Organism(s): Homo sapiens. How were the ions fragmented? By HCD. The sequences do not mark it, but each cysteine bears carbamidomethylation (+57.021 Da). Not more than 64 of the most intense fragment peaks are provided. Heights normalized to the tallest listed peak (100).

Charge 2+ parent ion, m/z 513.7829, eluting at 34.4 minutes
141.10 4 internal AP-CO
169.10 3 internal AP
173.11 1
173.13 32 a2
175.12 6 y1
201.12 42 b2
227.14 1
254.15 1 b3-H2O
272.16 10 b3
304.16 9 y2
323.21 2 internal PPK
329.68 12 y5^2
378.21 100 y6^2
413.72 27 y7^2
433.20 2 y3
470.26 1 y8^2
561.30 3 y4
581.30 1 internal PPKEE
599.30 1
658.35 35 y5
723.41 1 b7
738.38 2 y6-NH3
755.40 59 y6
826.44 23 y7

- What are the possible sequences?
  SLAPPKEER [99%]

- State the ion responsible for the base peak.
  Identity of m/z 378.21: y6^2 - the last 6 residues (PPKEER), charge 2+.

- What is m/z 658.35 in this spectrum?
  m/z 658.35 is labelled y5, which refers to the last 5 residues (PKEER), charge 1+.

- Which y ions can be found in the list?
  y1, y2, y3, y4, y5, y6, y7 and y8.

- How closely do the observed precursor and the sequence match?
  Since the calculated m/z is 513.7826, the error works out to +0.7 ppm.